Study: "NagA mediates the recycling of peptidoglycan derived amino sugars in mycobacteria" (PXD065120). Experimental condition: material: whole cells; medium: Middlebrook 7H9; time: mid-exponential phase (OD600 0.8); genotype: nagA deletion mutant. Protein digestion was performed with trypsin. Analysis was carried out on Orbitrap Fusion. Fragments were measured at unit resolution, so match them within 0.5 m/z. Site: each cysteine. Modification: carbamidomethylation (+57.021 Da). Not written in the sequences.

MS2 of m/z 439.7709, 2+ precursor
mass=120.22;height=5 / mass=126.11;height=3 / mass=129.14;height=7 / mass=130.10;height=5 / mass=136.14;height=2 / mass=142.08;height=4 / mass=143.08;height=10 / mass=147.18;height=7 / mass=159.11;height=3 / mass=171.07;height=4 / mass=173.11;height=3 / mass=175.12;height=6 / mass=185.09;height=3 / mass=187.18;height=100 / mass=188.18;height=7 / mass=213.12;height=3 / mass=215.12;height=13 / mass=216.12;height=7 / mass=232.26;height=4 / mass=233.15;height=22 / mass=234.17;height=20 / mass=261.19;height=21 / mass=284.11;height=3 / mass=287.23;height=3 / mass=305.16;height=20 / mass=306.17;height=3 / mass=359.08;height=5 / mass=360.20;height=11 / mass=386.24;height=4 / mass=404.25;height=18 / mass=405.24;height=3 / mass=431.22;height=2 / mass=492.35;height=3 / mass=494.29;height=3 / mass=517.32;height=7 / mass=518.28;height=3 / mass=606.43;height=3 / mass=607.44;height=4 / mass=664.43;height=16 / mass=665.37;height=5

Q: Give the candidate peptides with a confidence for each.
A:
1) TLFIVASK, probability 99%

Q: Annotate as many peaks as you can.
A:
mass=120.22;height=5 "imm(F)" / mass=126.11;height=3 "?" / mass=129.14;height=7 "y1-H2O" / mass=130.10;height=5 "?" / mass=136.14;height=2 "?" / mass=142.08;height=4 "?" / mass=143.08;height=10 "?" / mass=147.18;height=7 "y1" / mass=159.11;height=3 "?" / mass=171.07;height=4 "?" / mass=173.11;height=3 "?" / mass=175.12;height=6 "?" / mass=185.09;height=3 "?" / mass=187.18;height=100 "a2" / mass=188.18;height=7 "?" / mass=213.12;height=3 "?" / mass=215.12;height=13 "b2" / mass=216.12;height=7 "?" / mass=232.26;height=4 "?" / mass=233.15;height=22 "?" / mass=234.17;height=20 "y2" / mass=261.19;height=21 "?" / mass=284.11;height=3 "?" / mass=287.23;height=3 "y3-H2O" / mass=305.16;height=20 "y3" / mass=306.17;height=3 "?" / mass=359.08;height=5 "?" / mass=360.20;height=11 "?" / mass=386.24;height=4 "y4-H2O" / mass=404.25;height=18 "y4" / mass=405.24;height=3 "y4 iso1" / mass=431.22;height=2 "?" / mass=492.35;height=3 "?" / mass=494.29;height=3 "?" / mass=517.32;height=7 "y5" / mass=518.28;height=3 "y5 iso1" / mass=606.43;height=3 "?" / mass=607.44;height=4 "?" / mass=664.43;height=16 "y6" / mass=665.37;height=5 "y6 iso1"